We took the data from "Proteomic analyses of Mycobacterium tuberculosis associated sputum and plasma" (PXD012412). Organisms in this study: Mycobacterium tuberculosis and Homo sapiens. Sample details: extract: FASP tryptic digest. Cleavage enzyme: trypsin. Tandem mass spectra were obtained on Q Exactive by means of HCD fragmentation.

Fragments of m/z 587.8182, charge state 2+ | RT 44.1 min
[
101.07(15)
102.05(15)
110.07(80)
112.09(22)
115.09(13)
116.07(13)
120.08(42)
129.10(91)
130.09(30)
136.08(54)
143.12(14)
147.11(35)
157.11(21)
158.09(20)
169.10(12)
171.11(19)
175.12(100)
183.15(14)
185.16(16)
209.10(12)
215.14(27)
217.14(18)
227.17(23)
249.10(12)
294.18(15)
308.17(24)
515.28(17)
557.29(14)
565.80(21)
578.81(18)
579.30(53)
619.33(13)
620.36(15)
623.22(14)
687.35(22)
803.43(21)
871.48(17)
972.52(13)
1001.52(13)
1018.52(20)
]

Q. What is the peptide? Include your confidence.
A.
* RNTPAFLAER (confidence 0.99)

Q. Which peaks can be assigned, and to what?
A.
175.12: y1
579.30: p-NH3 2+
120.08: immonium F
687.35: b6
112.09: immonium R-NH3
157.11: y1-H2O
803.43: y7
1018.52: y9
158.09: y1-NH3
578.81: p-H2O 2+
871.48: b8
102.05: immonium E